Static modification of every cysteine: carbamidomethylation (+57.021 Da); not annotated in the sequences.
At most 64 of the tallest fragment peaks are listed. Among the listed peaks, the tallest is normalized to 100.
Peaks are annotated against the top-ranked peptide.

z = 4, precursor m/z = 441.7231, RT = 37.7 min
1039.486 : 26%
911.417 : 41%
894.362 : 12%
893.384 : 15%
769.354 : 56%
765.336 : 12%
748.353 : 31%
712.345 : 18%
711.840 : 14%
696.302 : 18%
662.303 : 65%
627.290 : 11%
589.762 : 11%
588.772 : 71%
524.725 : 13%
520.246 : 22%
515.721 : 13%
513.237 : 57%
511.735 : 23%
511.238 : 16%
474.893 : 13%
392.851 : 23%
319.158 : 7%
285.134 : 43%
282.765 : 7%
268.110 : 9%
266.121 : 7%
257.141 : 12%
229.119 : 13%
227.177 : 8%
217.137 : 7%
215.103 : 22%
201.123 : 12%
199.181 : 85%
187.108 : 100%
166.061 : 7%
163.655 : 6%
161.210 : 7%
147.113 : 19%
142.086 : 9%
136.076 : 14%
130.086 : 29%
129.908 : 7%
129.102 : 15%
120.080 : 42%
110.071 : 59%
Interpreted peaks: y1 (147.11), y3 (319.16), y7 (748.35), y8 (911.42), y9 (1039.49), y9++ (520.25), y10++ (588.77), y10+++ (392.85), y11++ (662.30), y12++ (711.84), y12+++ (474.89), y13++ (769.35), y13+++ (513.24), b2 (227.18), y1-H2O (129.10), y1-NH3 (130.09), y9-H2O++ (511.24), y9-NH3++ (511.74), a2 (199.18), internal DV-CO (187.11), internal ID-CO (201.12), internal DV (215.10), internal ID (229.12), internal FH-CO (257.14), internal FH (285.13), imm H (110.07), imm F (120.08), imm Y (136.08), y12++ isotope (712.35)
Candidate sequences: {"LIDVFHQYSGREGDK": "99%"}
Modifications: none
Calculated mass: 1762.8638 Da
Precursor error: -0.3 ppm
Neutral mass: 1762.863 Da
Order not fixed by the main ion series: S9-E12, G13-D14

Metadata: Organisms in this study: Homo sapiens and Mus musculus. Protein digestion was performed with trypsin. Ions fragmented via HCD.